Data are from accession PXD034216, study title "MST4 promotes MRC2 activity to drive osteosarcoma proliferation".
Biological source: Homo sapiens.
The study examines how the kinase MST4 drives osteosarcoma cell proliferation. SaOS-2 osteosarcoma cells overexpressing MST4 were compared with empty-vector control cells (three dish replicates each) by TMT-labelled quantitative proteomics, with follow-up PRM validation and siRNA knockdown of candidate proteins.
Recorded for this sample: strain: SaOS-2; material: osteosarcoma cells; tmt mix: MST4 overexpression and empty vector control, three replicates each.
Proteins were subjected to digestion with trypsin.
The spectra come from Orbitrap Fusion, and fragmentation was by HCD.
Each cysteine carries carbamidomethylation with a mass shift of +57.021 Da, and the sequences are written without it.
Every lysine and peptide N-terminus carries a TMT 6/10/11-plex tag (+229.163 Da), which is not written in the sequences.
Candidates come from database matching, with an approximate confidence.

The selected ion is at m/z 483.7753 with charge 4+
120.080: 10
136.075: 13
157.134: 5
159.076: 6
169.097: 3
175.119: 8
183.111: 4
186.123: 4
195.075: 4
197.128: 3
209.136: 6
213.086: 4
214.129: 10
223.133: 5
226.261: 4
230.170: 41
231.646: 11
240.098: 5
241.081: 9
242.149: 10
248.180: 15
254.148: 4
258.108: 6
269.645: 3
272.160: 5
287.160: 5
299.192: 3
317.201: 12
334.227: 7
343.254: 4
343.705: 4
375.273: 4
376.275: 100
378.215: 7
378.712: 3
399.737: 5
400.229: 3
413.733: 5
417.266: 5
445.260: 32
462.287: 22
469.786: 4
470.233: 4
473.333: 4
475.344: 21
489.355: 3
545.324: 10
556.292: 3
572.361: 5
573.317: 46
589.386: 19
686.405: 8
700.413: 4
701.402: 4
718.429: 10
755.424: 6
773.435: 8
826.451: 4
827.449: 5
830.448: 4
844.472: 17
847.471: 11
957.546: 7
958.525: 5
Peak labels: 376.275 is y1 +K, 475.344 is y2 +V, 589.386 is y3 +N, 718.429 is y4 +E, 847.471 is y5 +E, 317.201 is b1 +S, 445.260 is b2 +Q, 573.317 is b3 +Q, 686.405 is b4 +L, 773.435 is b5 +S, 844.472 is b6 +A, 957.546 is b7 +L, 572.361 is y3-NH3, 700.413 is y4-H2O, 701.402 is y4-NH3, 830.448 is y5-NH3, 556.292 is b3-NH3, 755.424 is b5-H2O, 827.449 is b6-NH3, 417.266 is a2, 545.324 is a3, 159.076 is int. SA, 240.098 is int. QE-H2O, 242.149 is int. QL, 254.148 is int. LSA-H2O, 258.108 is int. QE, 272.160 is int. LSA, 230.170 is tag ion
Ranked matches:
1. SQQLSALQEENVK 99%
Modifications: only the fixed ones; Monoisotopic mass: 1931.0730 Da; Precursor mass error: -0.4 ppm; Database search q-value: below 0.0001; Protein match: CAP-Gly domain-containing linker protein 1 (CLIP1, P30622); Protein positions: 1169-1181; Taxon: Homo sapiens; Order taken from the database: none